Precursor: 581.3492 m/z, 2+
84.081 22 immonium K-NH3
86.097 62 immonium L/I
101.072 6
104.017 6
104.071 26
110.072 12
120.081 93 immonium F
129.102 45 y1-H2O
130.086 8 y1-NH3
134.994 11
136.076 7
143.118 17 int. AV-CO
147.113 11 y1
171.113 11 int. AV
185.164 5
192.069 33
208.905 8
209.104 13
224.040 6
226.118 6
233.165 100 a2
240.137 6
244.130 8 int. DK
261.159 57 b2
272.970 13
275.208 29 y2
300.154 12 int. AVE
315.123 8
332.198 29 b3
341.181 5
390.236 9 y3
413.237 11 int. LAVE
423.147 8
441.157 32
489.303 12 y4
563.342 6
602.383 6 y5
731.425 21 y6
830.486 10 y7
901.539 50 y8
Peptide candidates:
1. FLAVEIVDKK (0.99)
Molecular formula: C55H92N12O15; Theoretical neutral mass: 1160.6805 Da; Precursor error: +2.9 ppm; Share of listed intensity explained: 74%; Bond coverage: 8 of 9; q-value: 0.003; Protein: DNA-directed RNA polymerase subunit beta (rpoB, A0A2Z6AV46); Measured neutral mass: 1160.684 Da; Order taken from the database: F1-L2

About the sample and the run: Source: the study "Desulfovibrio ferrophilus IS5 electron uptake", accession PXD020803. The sample analysed here came from Desulfovibrio ferrophilus. Conditions of this sample: strain: IS5; material: whole cells. Digestion enzyme: trypsin. Instrument = Q Exactive HF.